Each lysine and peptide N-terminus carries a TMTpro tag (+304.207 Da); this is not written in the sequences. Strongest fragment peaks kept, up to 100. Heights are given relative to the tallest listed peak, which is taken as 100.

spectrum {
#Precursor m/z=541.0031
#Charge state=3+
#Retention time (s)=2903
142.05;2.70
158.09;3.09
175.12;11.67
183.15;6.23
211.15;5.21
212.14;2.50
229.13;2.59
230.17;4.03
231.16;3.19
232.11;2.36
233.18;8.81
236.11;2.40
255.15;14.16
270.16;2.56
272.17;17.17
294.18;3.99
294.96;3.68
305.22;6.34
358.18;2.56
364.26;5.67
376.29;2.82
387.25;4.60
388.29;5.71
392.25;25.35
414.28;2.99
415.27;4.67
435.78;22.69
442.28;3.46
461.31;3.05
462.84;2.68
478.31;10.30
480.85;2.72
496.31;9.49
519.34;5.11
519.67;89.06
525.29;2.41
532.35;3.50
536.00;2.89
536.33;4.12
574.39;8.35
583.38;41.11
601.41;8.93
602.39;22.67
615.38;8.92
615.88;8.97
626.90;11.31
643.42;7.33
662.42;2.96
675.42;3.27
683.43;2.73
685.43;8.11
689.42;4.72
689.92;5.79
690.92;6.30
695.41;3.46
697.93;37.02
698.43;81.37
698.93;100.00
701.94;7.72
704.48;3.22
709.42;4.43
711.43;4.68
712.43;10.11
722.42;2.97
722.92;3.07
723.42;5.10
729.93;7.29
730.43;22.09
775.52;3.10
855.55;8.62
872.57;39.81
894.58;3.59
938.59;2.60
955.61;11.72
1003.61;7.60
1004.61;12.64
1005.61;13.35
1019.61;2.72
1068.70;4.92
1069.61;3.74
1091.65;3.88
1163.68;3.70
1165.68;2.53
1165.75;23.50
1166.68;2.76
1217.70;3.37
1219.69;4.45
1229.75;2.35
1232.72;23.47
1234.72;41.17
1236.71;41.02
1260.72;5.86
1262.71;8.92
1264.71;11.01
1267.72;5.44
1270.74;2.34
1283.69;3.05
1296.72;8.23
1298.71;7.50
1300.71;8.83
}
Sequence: SPLM(+15.99)PAKPR (confidence 99%)
Chemical formula: C60[13C]14H127N15[15N]4O18S
Calculated monoisotopic mass: 1619.9678 Da
Explained intensity: 35%
Cleavages seen: 7 of 8
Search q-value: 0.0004
Organism: Mus musculus
Measured neutral mass: 1619.987 Da
Annotation: 158.09 y1-NH3+, 175.12 y1+, 255.15 y2-NH3+, 272.17 y2+, 305.22 whole tag, 364.26 a1+, 392.25 b1+, 461.31 a2+, 519.67 parent-CH4SO+++, 574.39 a3+, 583.38 y8-CH4SO++, 602.39 b3+, 615.38 y8++, 615.88 y8++ isotope, 675.42 b7++, 685.43 b4-CH4SO+, 704.48 y3+, 775.52 y4+, 855.55 y5-NH3+, 872.57 y5+, 955.61 y6-CH4SO+, 1019.61 y6+, 1068.70 y7-CH4SO+, 1165.75 y8-CH4SO+, 1229.75 y8+

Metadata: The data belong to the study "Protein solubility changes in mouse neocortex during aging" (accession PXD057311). Sample organism: Mus musculus. Experimental condition: run type: fraction series; material: neocortex; fraction: basic pH fraction 30. Protease for the digest: trypsin. Instrument: Orbitrap Exploris 480; fragmentation: HCD.